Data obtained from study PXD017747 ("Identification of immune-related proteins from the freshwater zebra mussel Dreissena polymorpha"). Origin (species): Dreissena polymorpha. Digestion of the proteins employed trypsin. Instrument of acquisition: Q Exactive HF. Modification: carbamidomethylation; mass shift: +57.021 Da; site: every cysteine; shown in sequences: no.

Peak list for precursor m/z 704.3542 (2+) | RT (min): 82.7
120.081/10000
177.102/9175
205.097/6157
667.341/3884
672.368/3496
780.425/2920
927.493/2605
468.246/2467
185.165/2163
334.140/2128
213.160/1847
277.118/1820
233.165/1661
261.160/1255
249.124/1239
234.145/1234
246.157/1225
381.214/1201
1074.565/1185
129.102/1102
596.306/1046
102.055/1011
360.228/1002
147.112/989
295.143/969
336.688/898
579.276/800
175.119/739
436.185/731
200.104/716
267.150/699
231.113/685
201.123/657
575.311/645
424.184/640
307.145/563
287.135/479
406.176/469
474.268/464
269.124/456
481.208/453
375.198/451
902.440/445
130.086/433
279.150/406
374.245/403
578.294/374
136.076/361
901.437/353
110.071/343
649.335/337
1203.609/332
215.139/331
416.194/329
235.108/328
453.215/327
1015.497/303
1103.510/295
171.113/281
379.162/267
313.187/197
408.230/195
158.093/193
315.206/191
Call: GFEFFIAQSFSK
Chance of being right: 0.99
Formula: C69H94N14O18
Precursor mass error: +4.8 ppm
Intensity explained: 75%
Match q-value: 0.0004
Precursor neutral mass: 1406.694 Da
Residues the ladder does not order: G1-F2
Fragment matches: {"102.055": "Imm-E", "120.081": "Imm-F", "129.102": "y1-H2O+", "130.086": "y1-NH3+", "147.112": "y1+", "177.102": "a2+", "200.104": "int(AQ)", "205.097": "b2+", "233.165": "int(FI-CO)", "234.145": "y2+", "235.108": "int(SF)", "249.124": "int(FE-CO)", "261.160": "int(FI)", "267.150": "int(FF-CO)", "269.124": "int(AQS-H2O)", "277.118": "int(FE)", "287.135": "int(AQS)", "295.143": "int(FF)", "313.187": "int(IAQ)", "334.140": "b3+", "381.214": "y3+", "406.176": "int(FEF-H2O)", "408.230": "int(FFI)", "424.184": "int(FEF)", "453.215": "a4+", "468.246": "y4+", "481.208": "b4+", "578.294": "y5-H2O+", "579.276": "y5-NH3+", "596.306": "y5+", "649.335": "y6-H2O+", "667.341": "y6+", "780.425": "y7+", "927.493": "y8+", "1074.565": "y9+", "1203.609": "y10+"}